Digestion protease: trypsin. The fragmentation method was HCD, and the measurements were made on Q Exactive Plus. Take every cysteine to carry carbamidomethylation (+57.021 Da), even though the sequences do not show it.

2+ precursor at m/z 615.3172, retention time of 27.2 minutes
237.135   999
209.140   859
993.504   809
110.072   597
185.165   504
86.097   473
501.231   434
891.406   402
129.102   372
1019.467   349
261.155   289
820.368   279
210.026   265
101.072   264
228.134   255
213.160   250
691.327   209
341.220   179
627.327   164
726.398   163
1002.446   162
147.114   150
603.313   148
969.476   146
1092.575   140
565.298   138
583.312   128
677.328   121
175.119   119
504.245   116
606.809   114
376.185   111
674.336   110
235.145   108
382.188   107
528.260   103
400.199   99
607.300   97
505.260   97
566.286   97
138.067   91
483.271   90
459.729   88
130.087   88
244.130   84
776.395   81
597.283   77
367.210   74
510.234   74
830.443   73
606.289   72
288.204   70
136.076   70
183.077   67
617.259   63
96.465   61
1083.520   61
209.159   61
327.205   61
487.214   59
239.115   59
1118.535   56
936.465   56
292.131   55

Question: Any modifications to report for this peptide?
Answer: No, nothing to report.

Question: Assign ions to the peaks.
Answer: [(101.072, "immonium Q"), (110.072, "immonium H"), (129.102, "y1-H2O"), (130.087, "y1-NH3"), (136.076, "immonium Y"), (147.114, "y1"), (209.140, "a2"), (228.134, "internal QV"), (237.135, "b2"), (244.130, "y2-NH3"), (261.155, "y2"), (292.131, "internal YQ"), (327.205, "internal QVV"), (376.185, "y3"), (382.188, "b3-H2O"), (400.199, "b3"), (487.214, "y4-NH3"), (504.245, "y4"), (528.260, "b4"), (603.313, "y5"), (606.809, "parent-NH3(2+)"), (627.327, "b5"), (726.398, "b6"), (830.443, "y7"), (969.476, "b8"), (993.504, "y8"), (1083.520, "b9"), (1092.575, "y9")]

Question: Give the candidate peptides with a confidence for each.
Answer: HVYQVVQDNK (99%)

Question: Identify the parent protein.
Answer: Oligopeptide transporter 1 (WBGene00113119, A0A2A6B2J5, Pristionchus pacificus), residues 729 to 738 (not unique: other genes encoding it, 1).

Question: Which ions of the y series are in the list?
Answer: y1, y2, y3, y4, y5, y7, y8 and y9.

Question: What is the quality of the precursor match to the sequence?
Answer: Expected m/z 615.3173; deviation -0.2 ppm.

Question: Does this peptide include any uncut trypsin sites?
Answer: No missed sites.